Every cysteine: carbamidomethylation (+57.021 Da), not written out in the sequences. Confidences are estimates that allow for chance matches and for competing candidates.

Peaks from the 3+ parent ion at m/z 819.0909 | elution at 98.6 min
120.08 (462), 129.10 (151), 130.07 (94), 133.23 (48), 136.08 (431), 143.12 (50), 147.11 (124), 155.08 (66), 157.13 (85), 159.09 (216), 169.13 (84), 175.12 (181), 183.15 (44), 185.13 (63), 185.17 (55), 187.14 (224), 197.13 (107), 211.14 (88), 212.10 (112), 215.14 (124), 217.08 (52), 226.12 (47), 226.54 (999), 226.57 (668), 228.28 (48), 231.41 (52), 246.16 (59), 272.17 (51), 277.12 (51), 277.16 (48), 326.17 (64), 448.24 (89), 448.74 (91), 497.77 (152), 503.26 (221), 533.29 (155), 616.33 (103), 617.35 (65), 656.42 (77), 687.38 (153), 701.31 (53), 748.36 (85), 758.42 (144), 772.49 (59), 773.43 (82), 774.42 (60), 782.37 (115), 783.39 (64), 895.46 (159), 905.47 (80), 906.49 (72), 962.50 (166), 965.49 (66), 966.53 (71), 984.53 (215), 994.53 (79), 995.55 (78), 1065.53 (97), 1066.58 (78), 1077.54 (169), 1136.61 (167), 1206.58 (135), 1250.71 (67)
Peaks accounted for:
y1	175.12
y2	246.16
y5	503.26
y6	616.33
y7	687.38
y8	758.42
y10	962.50
y11	1077.54
y12	1206.58
b2	217.08
b8	782.37
b9	895.46
b9++	448.24
b10	994.53
b10++	497.77
b11++	533.29
b12	1136.61
y21-H2O++	984.53
GPA internal	226.12
F immonium	120.08
Assignment: DTRPSGPALVAALEDGFAAIGAEAR 0.99
Modified residues: none | Molecular formula: C106H171N31O36 | Calculated monoisotopic mass: 2454.2503 Da | Mass error: +0.2 ppm | Bonds covered: 15 of 24 | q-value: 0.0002 | Residues whose order the peaks leave open: D1-T2, R3-A8, G16-F17, G21-E23

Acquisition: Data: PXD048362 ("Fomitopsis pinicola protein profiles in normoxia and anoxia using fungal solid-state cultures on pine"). Sample origin: Fomitopsis pinicola. enzyme=trypsin. Acquisition was done on Orbitrap Exploris 480.